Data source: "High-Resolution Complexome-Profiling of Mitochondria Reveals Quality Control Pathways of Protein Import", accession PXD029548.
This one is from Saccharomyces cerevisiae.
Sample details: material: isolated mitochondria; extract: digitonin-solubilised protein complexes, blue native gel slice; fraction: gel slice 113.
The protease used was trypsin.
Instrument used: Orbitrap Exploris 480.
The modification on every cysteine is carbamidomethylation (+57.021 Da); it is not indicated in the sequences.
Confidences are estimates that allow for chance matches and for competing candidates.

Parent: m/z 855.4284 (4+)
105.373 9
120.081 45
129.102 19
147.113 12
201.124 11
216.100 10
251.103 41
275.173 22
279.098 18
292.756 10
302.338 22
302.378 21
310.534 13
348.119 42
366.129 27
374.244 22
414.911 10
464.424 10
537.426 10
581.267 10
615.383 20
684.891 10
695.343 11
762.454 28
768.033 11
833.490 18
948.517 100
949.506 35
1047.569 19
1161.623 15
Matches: {"DYSLGATLNNEQITTVDFFQNVN(+0.98)AFLQVGAK": "high"}
Formula: C153H232N38O51
Theoretical neutral mass: 3417.6729 Da
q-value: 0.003
Observed mass: 3417.684 Da
Peaks accounted for:
y1+: 147.113
y3+: 275.173
y4+: 374.244
y6+: 615.383
y7+: 762.454
y8+: 833.490
y9+: 948.517
y11+: 1161.623
b2+: 279.098
b3+: 366.129
y1-H2O+: 129.102
y2-NH3+: 201.124
b3-H2O+: 348.119
a2+: 251.103
imm(F): 120.081